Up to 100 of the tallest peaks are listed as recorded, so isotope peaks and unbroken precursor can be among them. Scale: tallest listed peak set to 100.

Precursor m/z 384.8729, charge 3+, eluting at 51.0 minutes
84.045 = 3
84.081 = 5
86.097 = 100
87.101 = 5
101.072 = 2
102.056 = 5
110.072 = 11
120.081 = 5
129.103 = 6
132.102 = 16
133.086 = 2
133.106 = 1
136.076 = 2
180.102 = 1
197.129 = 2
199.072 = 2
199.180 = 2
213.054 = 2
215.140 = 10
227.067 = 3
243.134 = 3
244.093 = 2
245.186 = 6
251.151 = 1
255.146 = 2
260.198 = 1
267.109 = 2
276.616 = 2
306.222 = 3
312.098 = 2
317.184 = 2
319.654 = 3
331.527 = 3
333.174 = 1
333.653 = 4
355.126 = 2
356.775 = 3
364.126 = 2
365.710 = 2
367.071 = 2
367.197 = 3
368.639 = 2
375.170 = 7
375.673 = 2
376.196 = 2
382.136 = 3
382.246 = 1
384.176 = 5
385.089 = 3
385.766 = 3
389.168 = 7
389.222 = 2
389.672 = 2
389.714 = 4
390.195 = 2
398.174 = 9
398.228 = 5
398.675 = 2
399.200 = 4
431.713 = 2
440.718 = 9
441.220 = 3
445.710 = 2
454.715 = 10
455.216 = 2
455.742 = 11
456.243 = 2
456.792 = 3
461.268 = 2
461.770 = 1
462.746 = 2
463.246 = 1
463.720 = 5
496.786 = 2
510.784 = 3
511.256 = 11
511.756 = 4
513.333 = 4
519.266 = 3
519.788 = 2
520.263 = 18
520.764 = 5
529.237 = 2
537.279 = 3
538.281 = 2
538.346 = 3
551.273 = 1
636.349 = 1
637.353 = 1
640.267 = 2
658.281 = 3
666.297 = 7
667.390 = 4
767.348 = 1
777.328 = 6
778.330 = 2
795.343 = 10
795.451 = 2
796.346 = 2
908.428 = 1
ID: LEDQERHLL
Probability: 99%
Chemical formula: C49H81N15O17; Matched intensity: 55%; Bonds covered: 8 of 8; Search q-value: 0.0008; Protein's organism: Homo sapiens; Precursor neutral mass: 1151.597 Da; Residues the ladder does not order: none
Fragment matches: 132.102 -> y1 +L, 245.186 -> y2 +L, 382.246 -> y3 +H, 538.346 -> y4 +R, 667.390 -> y5 +E, 795.451 -> y6 +Q, 398.228 -> y6²⁺, 455.742 -> y7²⁺ +D, 520.263 -> y8²⁺ +E, 243.134 -> b2 +LE, 908.428 -> b7, 454.715 -> b7²⁺, 511.256 -> b8²⁺ +L, 389.222 -> y6-H2O²⁺, 389.714 -> y6-NH3²⁺, 445.710 -> b7-H2O²⁺, 215.140 -> a2, 244.093 -> int. DQ, 251.151 -> int. HL, 529.237 -> int. DQER, 551.273 -> int. QERH, 84.045 -> immonium E-H2O, 86.097 -> immonium L/I, 101.072 -> immonium Q, 102.056 -> immonium E, 110.072 -> immonium H, 87.101 -> immonium L/I+i, 133.106 -> y1+i, 455.216 -> b7²⁺+i, 456.243 -> y7²⁺+i, 511.756 -> b8²⁺+i, 520.764 -> y8²⁺+i

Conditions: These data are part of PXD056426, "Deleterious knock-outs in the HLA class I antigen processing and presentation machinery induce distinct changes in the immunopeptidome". The biological source of the sample is Homo sapiens. Sample details: strain: HAP1; material: cultured cells; extract: HLA class I immunopeptides (W6/32 immunoprecipitation). There was no protease digestion in this experiment. Acquisition: HCD on Q Exactive HF.